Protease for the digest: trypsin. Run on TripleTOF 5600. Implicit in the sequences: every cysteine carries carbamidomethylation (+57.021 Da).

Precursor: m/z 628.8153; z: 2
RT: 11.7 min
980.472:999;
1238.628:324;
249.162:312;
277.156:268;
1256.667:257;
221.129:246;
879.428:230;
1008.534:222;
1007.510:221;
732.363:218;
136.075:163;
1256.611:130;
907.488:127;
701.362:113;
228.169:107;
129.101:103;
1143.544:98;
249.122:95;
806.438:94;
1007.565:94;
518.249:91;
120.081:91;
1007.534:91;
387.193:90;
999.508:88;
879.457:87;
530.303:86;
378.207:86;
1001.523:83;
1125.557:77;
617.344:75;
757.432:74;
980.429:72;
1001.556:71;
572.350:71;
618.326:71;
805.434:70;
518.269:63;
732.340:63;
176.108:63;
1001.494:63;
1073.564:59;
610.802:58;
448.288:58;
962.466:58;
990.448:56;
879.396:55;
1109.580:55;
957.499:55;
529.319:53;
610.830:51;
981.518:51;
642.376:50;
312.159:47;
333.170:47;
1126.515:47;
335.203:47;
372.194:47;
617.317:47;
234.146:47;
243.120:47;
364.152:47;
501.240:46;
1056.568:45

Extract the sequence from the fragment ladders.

In neutral form, the 2+ precursor at m/z 628.8153 has a mass of 1255.616 Da.

With water plus a proton (19.018) as the starting point, the y ladder from the C-terminus reads:
y? 518.249: +499.231 = an unresolved gap
y? 617.317: +99.068 = V
y? 732.363: +115.046 = D
y? 879.428: +147.065 = F
y? 980.472: +101.044 = T
y? 1143.544: +163.072 = Y
MH+ exceeds the last y ion by 113.08, corresponding to L/I

Reading the b ions from the N-terminus, with a proton (1.007) as the start:
b2 277.156: +276.149 = a gap (could be L/I + Y, in either order)
b3 378.207: +101.051 = T

That gives LYTFDV[gap 499.231]; these steps do not settle the rest. L is written for L/I.

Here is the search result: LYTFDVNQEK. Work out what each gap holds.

NQEK accounts for the 499.231 gap (calc. 499.239).
The whole peptide comes to 1255.608 Da, against 1255.616 measured.

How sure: 0.99
Peaks accounted for:
m/z 980.47: y8
m/z 249.16: a2
m/z 277.16: b2
m/z 879.43: y7
m/z 732.36: y6
m/z 136.08: imm. Y
m/z 1143.54: y9
m/z 518.25: y4
m/z 120.08: imm. F
m/z 387.19: y3-NH3
m/z 378.21: b3
m/z 962.47: y8-H2O
m/z 1126.52: y9-NH3
m/z 617.32: y5
m/z 364.15: internal TFD
m/z 501.24: y4-NH3